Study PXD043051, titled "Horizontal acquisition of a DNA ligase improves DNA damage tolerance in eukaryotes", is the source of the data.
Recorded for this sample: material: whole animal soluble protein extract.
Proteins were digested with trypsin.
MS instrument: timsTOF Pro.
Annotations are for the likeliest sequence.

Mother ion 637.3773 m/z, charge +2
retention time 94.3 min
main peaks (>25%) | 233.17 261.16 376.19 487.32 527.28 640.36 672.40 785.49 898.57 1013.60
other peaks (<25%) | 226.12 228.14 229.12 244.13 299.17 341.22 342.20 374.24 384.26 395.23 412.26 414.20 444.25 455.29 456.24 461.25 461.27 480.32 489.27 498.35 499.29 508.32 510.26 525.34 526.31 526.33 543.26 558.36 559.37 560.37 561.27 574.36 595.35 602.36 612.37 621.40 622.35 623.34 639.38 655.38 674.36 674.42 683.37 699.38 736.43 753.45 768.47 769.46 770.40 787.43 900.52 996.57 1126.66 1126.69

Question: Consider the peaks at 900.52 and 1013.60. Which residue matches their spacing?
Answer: Gap: 113.08 | Match: leucine or isoleucine (L/I) | Residue mass: 113.08

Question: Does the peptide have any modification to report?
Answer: No modifications to list.

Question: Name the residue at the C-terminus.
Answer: Lysine, K.

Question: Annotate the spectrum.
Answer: 374.24 (y3) | 487.32 (y4) | 558.36 (y5) | 672.40 (y6) | 785.49 (y7) | 898.57 (y8) | 1126.69 (y10) | 261.16 (b2) | 376.19 (b3) | 489.27 (b4) | 602.36 (b5) | 787.43 (b7) | 900.52 (b8) | 1013.60 (b9) | 244.13 (y2-NH3) | 655.38 (y6-NH3) | 768.47 (y7-NH3) | 699.38 (b6-NH3) | 770.40 (b7-NH3) | 996.57 (b9-NH3) | 233.17 (a2) | 461.27 (a4) | 228.14 (internal LN) | 229.12 (internal LD) | 299.17 (internal LNA) | 341.22 (internal ILN) | 342.20 (internal LDI) | 412.26 (internal ILNA) | 455.29 (internal LDIL) | 456.24 (internal DILN)

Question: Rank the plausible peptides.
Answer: FLDILNALINK, 99%

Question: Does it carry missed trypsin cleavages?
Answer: It has none.

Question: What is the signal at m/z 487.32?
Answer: Assignment for m/z 487.32: y4, i.e. the last 4 residues (LINK), charge 1+.